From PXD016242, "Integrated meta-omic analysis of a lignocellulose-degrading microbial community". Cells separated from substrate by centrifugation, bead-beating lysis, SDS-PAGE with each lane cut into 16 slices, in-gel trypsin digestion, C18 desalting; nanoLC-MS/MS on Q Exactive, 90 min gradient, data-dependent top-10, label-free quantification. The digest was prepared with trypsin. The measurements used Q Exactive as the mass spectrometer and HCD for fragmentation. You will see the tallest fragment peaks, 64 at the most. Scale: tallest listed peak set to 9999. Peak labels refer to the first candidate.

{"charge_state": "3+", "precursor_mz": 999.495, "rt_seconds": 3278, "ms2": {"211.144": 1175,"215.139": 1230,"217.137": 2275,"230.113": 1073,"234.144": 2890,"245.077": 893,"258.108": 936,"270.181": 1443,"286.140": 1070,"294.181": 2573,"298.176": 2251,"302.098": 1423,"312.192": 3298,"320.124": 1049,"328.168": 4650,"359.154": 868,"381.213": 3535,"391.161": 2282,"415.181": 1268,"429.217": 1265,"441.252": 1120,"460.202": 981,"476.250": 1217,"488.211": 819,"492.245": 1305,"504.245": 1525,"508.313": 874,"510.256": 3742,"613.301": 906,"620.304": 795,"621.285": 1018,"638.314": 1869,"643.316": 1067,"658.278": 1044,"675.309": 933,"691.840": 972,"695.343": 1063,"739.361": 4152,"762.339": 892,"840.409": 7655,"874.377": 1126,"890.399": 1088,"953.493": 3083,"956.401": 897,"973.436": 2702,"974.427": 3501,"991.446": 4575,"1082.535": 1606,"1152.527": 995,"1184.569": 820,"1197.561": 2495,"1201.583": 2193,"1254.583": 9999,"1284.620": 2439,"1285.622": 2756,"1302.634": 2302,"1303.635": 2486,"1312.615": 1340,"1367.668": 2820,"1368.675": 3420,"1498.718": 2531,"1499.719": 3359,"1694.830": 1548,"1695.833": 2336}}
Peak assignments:
ion	m/z
internal PI	211.144
internal IT	215.139
internal QT	230.113
y_2	234.144
internal DE	245.077
internal QE	258.108
internal DLG	286.140
internal TPI-H2O	294.181
internal TPV	298.176
internal GDE	302.098
internal TPI	312.192
internal GFD	320.124
internal PVM	328.168
internal TQE	359.154
y_3	381.213
b_4	391.161
internal IGDE	415.181
internal TPVM	429.217
internal PVMI	441.252
internal TTQE	460.202
a_5	476.250
y_4-H2O	492.245
b_5	504.245
internal PITPV	508.313
y_4	510.256
internal PVMIGD	613.301
y_5-H2O	620.304
y_5-NH3	621.285
y_5	638.314
b_7-NH3	658.278
b_7	675.309
y_6	739.361
b_8	762.339
y_7	840.409
b_9	890.399
y_8	953.493
b_10-H2O	973.436
b_10-NH3	974.427
b_10	991.446
y_9	1082.535
y_10	1197.561
b_12	1201.583
y_11	1254.583
b_13-H2O	1284.620
b_13-H2O isotope	1285.622
b_13	1302.634
b_13 isotope	1303.635
y_12	1367.668
y_12 isotope	1368.675
y_13	1498.718
y_13 isotope	1499.719
y_15	1694.830
y_15 isotope	1695.833
Possible peptides:
#1 AGFDLGNSQTPITPVMIGDEITTQEFSK, 0.99
Chemical formula: C131H206N32O46S | Organism: Coprothermobacter proteolyticus | Order not shown by the fragments: A1-D4, G6-N7, P11-I12, P14-V15, S27-K28